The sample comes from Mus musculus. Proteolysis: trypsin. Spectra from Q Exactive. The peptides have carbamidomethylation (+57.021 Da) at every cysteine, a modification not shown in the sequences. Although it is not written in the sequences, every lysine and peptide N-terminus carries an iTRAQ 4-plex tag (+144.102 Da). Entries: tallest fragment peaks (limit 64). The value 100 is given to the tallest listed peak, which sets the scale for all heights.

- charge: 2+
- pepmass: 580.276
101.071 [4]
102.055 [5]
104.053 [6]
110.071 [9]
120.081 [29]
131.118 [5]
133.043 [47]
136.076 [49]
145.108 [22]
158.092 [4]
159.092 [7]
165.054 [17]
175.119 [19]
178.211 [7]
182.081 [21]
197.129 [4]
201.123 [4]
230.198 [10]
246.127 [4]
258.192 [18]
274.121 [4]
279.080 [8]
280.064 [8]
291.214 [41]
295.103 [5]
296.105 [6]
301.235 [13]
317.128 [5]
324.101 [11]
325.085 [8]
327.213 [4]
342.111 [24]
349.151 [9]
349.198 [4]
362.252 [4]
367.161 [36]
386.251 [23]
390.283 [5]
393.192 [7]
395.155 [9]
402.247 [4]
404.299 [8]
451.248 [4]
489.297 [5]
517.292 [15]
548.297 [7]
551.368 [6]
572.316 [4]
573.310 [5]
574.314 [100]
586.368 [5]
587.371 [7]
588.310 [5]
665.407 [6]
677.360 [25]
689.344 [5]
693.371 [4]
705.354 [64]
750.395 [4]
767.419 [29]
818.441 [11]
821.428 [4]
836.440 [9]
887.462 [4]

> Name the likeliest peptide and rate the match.
IQMGMLCY [99%]

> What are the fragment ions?
Imm-Q	101.071
Imm-M	104.053
Imm-C(cam)	133.043
Imm-Y	136.076
whole tag	145.108
y1	182.081
a1	230.198
LC-28 internal	246.127
b1	258.192
LC internal	274.121
QMG internal	317.128
y2-18	324.101
y2	342.111
b2	386.251
a3	489.297
b3	517.292
b4	574.314
a5	677.360
b5	705.354
b6	818.441

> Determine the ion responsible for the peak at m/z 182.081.
For m/z 182.081, the assignment is y1: the last residue (Y), charge 1+.

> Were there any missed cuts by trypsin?
Missed sites: 0.

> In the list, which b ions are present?
b1, b2, b3, b4, b5 and b6.